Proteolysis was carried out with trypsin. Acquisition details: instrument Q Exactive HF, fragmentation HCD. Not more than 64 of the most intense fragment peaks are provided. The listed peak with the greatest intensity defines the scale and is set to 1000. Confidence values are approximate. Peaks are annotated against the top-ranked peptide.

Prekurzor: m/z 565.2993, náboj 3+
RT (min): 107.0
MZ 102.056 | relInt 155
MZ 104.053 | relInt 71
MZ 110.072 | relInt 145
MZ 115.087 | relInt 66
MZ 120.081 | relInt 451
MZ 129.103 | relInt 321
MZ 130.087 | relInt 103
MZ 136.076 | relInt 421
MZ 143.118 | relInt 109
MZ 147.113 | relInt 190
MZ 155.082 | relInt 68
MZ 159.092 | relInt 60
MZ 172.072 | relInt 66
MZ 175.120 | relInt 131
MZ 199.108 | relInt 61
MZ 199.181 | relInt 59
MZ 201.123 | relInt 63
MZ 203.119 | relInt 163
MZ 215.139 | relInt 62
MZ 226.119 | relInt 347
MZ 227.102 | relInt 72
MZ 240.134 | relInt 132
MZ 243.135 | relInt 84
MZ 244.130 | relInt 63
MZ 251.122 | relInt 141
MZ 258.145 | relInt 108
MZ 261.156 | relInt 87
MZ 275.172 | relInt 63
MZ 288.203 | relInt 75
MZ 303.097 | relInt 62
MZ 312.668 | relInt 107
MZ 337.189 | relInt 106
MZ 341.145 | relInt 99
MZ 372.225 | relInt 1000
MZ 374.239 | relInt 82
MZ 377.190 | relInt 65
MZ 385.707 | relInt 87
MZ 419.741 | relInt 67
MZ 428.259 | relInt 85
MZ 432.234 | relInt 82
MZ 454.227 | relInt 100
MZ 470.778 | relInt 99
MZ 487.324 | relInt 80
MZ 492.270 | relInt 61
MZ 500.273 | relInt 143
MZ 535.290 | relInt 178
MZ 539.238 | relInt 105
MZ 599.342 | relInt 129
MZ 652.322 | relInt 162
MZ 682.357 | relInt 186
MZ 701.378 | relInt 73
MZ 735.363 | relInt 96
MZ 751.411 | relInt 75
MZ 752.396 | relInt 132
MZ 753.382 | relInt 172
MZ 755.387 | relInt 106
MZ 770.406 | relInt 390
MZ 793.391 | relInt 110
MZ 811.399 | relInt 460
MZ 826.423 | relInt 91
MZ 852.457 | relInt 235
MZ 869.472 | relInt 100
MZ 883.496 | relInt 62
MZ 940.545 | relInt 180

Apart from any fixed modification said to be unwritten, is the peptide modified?
None to report.

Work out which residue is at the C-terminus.
That is lysine (K).

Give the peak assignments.
| m/z | ion |
|---|---|
| 147.113 | y1 +K |
| 275.172 | y2 +Q |
| 372.225 | y3 +P |
| 535.290 | y4 +Y |
| 682.357 | y5 +F |
| 811.399 | y6 +E |
| 258.145 | b2 +KE |
| 500.273 | b4 +LE |
| 599.342 | b5 +V |
| 770.406 | b7 +NG |
| 385.707 | b7++ |
| 883.496 | b8 +I |
| 129.103 | y1-H2O |
| 130.087 | y1-NH3 |
| 793.391 | y6-H2O |
| 240.134 | b2-H2O |
| 752.396 | b7-H2O |
| 753.382 | b7-NH3 |
| 377.190 | b7-NH3++ |
| 172.072 | internal NG |
| 215.139 | internal EL-CO |
| 226.119 | internal PQ |
| 243.135 | internal EL |
| 102.056 | imm E |
| 120.081 | imm F |
| 136.076 | imm Y |

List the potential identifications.
#1 KELEVNGIEFYPQK	0.99

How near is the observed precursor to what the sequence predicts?
The computed m/z is 565.2980; the error is therefore +2.2 ppm.

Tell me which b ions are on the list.
b2, b4, b5, b7 and b8.

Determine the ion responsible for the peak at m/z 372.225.
At m/z 372.225 the ion is y3, which denotes the last 3 residues (PQK), charge 1+.

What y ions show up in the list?
y1, y2, y3, y4, y5 and y6.